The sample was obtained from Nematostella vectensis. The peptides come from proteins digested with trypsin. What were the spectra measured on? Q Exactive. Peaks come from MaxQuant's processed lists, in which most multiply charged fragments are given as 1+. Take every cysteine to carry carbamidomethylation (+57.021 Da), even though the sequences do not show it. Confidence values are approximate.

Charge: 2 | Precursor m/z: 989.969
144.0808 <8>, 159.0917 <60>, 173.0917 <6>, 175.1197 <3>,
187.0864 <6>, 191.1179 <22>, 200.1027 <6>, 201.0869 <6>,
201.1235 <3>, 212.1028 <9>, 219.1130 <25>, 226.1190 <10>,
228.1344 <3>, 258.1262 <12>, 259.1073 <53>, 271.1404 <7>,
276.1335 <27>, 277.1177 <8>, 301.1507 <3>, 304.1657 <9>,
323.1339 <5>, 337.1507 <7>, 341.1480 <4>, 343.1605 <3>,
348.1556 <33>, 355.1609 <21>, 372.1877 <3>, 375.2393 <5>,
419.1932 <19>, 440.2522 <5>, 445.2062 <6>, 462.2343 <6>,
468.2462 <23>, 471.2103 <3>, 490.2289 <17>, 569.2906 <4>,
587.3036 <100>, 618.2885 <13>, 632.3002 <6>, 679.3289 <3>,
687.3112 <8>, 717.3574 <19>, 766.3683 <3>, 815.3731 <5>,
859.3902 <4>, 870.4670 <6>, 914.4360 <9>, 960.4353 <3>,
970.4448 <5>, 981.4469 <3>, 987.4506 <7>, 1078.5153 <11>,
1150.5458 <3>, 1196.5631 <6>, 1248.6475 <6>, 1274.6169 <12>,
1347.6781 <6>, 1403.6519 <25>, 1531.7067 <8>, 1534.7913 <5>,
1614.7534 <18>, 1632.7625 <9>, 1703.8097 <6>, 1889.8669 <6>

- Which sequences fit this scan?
  AFEAAQVQDKWEQTAWA 99%

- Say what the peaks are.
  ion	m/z
imm. W	159.09
int. TA	173.09
a2	191.12
int. AQ	200.10
int. EA	201.09
b2	219.11
int. QV	228.13
y2-H2O	258.13
int. FE-H2O	259.11
int. AAQ	271.14
y2	276.13
int. FE	277.12
int. QTA	301.15
int. VQD	343.16
b3	348.16
int. QDK	372.19
b4	419.19
a5	462.23
b5	490.23
b6	618.29
y6-H2O	687.31
b7	717.36
b13++	766.37
b9	960.44
p-NH3++	981.45
b11	1274.62
b12	1403.65
b13	1531.71
b14-H2O	1614.75
b14	1632.76
b15	1703.81
b16	1889.87

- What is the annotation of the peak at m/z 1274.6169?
  m/z: 1274.6169 | Ion: b11 | Description: the first 11 residues (AFEAAQVQDKW), charge 1+

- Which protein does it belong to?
  Large ribosomal subunit protein eL14 (NEMVEDRAFT_v1g244001, A7SAM6), residues 76 to 92.

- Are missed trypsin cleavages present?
  Cleavage did not occur after K10; the total is 1.